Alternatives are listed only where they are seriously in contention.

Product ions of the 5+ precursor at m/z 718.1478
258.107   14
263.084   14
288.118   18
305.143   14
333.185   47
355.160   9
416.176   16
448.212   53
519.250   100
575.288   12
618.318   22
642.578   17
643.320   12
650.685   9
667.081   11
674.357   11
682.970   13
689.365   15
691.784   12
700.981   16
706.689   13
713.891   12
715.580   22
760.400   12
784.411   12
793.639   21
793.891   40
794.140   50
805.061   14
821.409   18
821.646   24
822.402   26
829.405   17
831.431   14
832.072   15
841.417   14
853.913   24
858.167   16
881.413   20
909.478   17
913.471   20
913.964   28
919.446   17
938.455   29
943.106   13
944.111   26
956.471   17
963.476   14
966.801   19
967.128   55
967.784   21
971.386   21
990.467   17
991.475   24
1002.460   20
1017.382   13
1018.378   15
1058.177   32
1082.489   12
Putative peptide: SAEQPEQKAATEVSKELSESQVHMMAAAVADGTR - 90%
Chemical formula: C147H244N44O56S2 | Mass error: -0.4 ppm | Intensity explained: 39% | Bond coverage: 11 of 33 | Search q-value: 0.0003 | Organism: Homo sapiens | Measured neutral mass: 3585.703 Da
What each peak is:
288.118,b3
333.185,y3
355.160,int. EQP
416.176,b4
448.212,y4
519.250,y5
618.318,y6
689.365,y7
760.400,y8
831.431,y9
832.072,b23(3+)
881.413,b8-NH3
913.964,b17(2+)
919.446,b25(3+)
943.106,b26(3+)
966.801,b27(3+)
967.128,b27(3+) isotope
990.467,b28(3+)

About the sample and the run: Species in the dataset: Homo sapiens and Mus musculus. Proteins were cut into peptides with trypsin. Note that the instrument was Q Exactive.